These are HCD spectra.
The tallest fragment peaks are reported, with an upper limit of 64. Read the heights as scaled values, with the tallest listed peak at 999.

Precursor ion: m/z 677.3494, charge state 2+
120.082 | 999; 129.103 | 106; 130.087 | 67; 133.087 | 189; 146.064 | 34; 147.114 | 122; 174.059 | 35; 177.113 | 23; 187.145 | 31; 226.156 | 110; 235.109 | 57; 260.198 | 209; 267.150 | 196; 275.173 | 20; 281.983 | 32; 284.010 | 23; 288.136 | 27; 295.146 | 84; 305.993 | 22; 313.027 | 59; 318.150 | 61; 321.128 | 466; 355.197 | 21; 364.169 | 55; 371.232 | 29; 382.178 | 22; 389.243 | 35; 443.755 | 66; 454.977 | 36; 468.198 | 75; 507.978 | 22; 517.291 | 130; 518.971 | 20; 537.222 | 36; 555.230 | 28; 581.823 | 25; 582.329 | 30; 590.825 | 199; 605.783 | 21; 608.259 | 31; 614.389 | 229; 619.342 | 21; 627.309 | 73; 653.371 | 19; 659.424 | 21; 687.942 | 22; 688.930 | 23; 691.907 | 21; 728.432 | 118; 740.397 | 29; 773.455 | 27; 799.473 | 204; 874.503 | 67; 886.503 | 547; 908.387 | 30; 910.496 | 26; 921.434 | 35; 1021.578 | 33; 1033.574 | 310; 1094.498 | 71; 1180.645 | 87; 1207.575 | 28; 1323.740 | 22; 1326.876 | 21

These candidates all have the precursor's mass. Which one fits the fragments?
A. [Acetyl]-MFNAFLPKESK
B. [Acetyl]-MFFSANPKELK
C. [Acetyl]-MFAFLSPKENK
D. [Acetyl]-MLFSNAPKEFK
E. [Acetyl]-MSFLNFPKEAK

The peptide is [Acetyl]-MFFSANPKELK (B).

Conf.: confident, 99%
Peak annotations:
immonium F	120.082
y1-H2O	129.103
y1-NH3	130.087
a1	146.064
y1	147.114
b1	174.059
internal-PK	226.156
internal-FS	235.109
y2	260.198
internal-FF-CO	267.150
internal-FF	295.146
b2	321.128
internal-PKE	355.197
internal-FFS-H2O	364.169
y3-H2O	371.232
internal-FFS	382.178
y3	389.243
y8^2	443.755
b3	468.198
y9^2	517.291
b4-H2O	537.222
b4	555.230
y10-H2O^2	581.823
y10-H2O^2 M+1	582.329
y10^2	590.825
b5-H2O	608.259
y5	614.389
y6	728.432
y7	799.473
y8	886.503
y9	1033.574
b9	1094.498
y10	1180.645